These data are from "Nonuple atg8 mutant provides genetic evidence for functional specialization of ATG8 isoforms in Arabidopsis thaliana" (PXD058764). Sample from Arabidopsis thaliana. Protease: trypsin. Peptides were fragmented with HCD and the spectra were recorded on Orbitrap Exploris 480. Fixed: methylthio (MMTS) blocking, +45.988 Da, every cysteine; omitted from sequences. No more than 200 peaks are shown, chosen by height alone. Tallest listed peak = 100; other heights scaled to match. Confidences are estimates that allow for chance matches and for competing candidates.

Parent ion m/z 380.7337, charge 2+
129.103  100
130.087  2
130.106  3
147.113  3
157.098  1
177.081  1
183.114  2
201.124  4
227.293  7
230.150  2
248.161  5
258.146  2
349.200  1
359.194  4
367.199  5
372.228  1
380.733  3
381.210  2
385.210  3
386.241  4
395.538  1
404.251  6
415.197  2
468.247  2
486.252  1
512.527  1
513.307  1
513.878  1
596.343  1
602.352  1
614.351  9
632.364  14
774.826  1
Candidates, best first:
* KAAELTK, 65%
Neutral mass: 759.453 Da
Matched peaks: 129.10: y1-18, 632.36: y6, 614.35: b6, 248.16: y2, 130.11: y1-18 M+1, 380.73: prec^2, 147.11: y1, 385.21: internal AAEL, 230.15: y2-18, 183.11: b2-17, 130.09: y1-17, 596.34: b6-18, 513.31: b5